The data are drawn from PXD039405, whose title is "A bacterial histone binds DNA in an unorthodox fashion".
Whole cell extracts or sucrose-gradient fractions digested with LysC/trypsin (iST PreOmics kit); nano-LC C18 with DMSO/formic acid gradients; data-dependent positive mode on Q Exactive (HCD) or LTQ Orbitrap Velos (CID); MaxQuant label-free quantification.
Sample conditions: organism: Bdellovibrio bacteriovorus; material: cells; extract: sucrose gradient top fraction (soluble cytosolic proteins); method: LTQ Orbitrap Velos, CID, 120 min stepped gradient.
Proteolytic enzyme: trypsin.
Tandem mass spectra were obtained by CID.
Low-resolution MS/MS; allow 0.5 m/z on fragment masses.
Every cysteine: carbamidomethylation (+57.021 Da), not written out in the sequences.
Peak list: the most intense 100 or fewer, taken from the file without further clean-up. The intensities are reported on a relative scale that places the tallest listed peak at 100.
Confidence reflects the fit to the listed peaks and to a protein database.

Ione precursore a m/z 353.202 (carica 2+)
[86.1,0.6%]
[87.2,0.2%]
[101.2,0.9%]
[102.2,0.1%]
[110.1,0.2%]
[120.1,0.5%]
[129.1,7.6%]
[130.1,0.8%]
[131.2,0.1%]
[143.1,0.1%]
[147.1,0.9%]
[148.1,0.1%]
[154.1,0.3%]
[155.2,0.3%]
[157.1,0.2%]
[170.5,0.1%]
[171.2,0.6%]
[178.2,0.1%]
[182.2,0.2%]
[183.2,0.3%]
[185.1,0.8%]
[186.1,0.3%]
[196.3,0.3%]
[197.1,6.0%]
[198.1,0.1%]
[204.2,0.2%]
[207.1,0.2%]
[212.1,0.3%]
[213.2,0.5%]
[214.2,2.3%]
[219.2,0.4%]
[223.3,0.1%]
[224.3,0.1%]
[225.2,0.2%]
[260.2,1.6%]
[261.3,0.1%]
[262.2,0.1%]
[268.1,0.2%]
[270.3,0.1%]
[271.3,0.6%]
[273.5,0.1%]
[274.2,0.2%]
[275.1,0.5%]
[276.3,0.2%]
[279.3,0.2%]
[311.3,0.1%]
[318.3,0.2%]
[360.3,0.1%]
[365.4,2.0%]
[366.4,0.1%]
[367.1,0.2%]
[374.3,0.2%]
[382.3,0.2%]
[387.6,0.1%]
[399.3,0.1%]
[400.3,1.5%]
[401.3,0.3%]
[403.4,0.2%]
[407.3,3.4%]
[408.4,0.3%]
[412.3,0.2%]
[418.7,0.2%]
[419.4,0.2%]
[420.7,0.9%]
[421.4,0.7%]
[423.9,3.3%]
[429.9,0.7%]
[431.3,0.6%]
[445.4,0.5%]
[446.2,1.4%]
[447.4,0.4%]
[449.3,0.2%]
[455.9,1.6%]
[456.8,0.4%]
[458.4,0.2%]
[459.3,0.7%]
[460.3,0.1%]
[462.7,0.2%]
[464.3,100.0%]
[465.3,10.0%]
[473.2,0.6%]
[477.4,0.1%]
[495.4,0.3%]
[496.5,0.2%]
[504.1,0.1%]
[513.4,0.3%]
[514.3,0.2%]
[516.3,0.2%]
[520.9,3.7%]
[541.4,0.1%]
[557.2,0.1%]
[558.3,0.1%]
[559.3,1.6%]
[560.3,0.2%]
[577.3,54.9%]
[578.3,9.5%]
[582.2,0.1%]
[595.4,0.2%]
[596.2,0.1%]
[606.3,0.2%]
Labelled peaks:
407.3	y3
464.3	y4
577.3	y5
214.2	a3
408.4	y3+i
465.3	y4+i
578.3	y5+i
Peptide matches:
1. GAIGM[+15.9949]LK: likely, 70%
2. GALGM[+15.9949]LK: unlikely, 30%
Measured neutral mass: 704.389 Da